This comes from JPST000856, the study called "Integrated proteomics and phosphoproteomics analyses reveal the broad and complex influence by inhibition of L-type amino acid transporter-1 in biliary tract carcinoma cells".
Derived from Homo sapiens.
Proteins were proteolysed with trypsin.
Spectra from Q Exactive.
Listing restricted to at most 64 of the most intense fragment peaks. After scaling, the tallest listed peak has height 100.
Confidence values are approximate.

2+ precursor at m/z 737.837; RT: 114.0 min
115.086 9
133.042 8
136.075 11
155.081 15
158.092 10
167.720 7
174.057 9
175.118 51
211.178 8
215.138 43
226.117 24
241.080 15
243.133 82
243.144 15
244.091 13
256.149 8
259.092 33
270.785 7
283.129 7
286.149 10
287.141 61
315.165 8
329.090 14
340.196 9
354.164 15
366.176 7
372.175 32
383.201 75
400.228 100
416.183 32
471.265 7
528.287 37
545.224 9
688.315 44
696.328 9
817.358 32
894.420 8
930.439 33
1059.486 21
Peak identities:
133.042  imm C(cam)
155.081  internal PG
158.092  y1-NH3
174.057  b1
175.118  y1
215.138  internal LE-CO
226.117  internal GAP
241.080  internal EE-H2O
243.133  internal LE
259.092  internal EE
286.149  y3-NH3
287.141  b2
354.164  internal LEE-H2O
372.175  internal LEE
383.201  y4-NH3
400.228  y4
416.183  b3
471.265  y5
528.287  y6
545.224  b4
688.315  y7
817.358  y8
930.439  y9
1059.486  y10
Suggested sequence: [Acetyl]-MLEELEC[Carbamidomethyl]GAPGAR, probability 99%
PTMs: acetylation on the N-terminus and carbamidomethylation on C7
Formula: C60H99N17O22S2
Monoisotopic mass: 1473.6592 Da
Intensity explained: 85%
Taxon: Homo sapiens
Measured neutral mass: 1473.659 Da
Residues the ladder does not order: P10-A12